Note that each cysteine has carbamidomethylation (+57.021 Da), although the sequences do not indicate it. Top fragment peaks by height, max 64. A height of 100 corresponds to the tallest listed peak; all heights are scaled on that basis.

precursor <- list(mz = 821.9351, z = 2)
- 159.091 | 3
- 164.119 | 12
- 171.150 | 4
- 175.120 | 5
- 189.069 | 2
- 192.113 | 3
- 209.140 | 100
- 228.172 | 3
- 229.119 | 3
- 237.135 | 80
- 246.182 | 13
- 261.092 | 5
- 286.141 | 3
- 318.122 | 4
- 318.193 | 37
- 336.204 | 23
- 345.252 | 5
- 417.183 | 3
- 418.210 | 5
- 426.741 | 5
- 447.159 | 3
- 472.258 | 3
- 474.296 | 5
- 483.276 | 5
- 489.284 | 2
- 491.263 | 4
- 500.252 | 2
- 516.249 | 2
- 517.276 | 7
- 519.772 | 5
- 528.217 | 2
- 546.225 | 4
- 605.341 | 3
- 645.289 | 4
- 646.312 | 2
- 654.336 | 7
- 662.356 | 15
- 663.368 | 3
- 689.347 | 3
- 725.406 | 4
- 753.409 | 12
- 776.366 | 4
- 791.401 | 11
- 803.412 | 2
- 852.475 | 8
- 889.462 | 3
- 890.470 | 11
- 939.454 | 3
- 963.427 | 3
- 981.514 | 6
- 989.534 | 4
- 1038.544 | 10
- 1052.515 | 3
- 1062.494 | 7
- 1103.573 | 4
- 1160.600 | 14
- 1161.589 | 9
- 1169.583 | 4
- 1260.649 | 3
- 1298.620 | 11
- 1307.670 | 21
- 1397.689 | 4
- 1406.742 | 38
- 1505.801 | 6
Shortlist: {"HVVFGNVVEGMEVVK": "confident"}
Chemical formula: C74H119N19O21S | Theoretical neutral mass: 1641.8549 Da | Mass error: +0.5 ppm | Bond coverage: 13 of 14 | Measured neutral mass: 1641.856 Da | Residues whose order the peaks leave open: V14-K15
Peak labels:
ion	m/z
a(2)	209.14
b(2)	237.14
y(13)	1406.74
b(3)-H2O	318.19
b(3)	336.20
y(12)	1307.67
y(6)	662.36
y(11)	1160.60
y(2)	246.18
b(7)	753.41
y(7)	791.40
y(8)	890.47
b(12)	1298.62
b(10)	1038.54
b(8)	852.48
b(6)	654.34
y(14)	1505.80
b(9)	981.51
internal VFGN	418.21
b(10)++	519.77
internal ME	261.09
b(8)++	426.74
y(4)	474.30
b(4)	483.28
y(3)	345.25
b(13)	1397.69
b(11)	1169.58
y(10)	1103.57
y(9)	989.53
b(9)++	491.26
internal VEGM	417.18
y(5)	605.34
internal VE	229.12
internal EGME	447.16
y(2)-H2O	228.17
internal VEG	286.14
internal GM	189.07

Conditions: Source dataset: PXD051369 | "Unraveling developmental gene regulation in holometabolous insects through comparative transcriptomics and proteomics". Origin (species): Bombyx mori. The sample: material: whole animal; time: pupa, day 3 post-pupation; stage: pupa. The digestion used trypsin. Data were collected with HCD fragmentation on Orbitrap Exploris 480.